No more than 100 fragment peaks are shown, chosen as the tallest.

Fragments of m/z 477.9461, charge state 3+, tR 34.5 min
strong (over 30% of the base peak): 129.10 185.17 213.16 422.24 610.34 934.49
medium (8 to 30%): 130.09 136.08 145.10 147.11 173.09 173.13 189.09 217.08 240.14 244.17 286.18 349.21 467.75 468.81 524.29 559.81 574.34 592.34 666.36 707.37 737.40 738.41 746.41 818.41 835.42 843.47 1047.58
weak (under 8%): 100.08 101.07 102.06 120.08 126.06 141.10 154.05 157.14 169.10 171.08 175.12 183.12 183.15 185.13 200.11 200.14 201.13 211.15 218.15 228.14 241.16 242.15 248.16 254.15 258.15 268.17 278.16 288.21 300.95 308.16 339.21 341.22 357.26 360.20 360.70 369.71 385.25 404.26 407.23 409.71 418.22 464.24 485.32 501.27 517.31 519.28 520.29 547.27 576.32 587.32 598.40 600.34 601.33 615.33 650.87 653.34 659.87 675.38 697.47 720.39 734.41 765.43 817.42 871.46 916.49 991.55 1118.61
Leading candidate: LVTAIVQDKDTTK, confident, 99%
Mods: none; Calculated mass: 1430.7981 Da; Taxon: Leuconostoc gasicomitatum; Precursor neutral mass: 1430.816 Da
Peak labels:
| m/z | ion |
|---|---|
| 185.17 | a2 |
| 610.34 | y11^2 |
| 934.49 | y8 |
| 213.16 | b2 |
| 129.10 | y1-18 |
| 173.09 | internal-TA |
| 189.09 | internal-DT-28 |
| 147.11 | y1 |
| 286.18 | internal-TAI |
| 217.08 | internal-DT |
| 524.29 | y9^2 |
| 835.42 | y7 |
| 173.13 | internal-VT-28 |
| 467.75 | y8^2 |
| 145.10 | internal-TA-28 |
| 559.81 | y10^2 |
| 707.37 | y6 |
| 130.09 | y1-17 |
| 592.34 | y5 |
| 818.41 | y7-17 |
| 1047.58 | y9 |
| 349.21 | y3 |
| 101.07 | Imm-Q |
| 601.33 | y11-18^2 |
| 659.87 | y12^2 |
| 201.13 | internal-VT |
| 464.24 | y4 |
| 341.22 | internal-IVQ |
| 817.42 | y7-18 |
| 157.14 | internal-AI-28 |
| 385.25 | b4 |
| 248.16 | y2 |
| 185.13 | internal-AI |
| 650.87 | y12-18^2 |
| 418.22 | y7^2 |
| 409.71 | y7-17^2 |
| 228.14 | internal-VQ |
| 916.49 | y8-18 |
| 1118.61 | y10 |
| 268.17 | internal-TAI-18 |
| 200.14 | internal-VQ-28 |
| 183.12 | internal-VT-18 |

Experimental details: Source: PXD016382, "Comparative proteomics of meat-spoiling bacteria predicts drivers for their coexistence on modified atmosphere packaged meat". Conditions of this sample: material: bacterial cells; medium: meat simulation medium; time: exponential growth phase. Peptides were produced with trypsin as the protease. The spectra come from Q Exactive HF-X, and fragmentation was by HCD.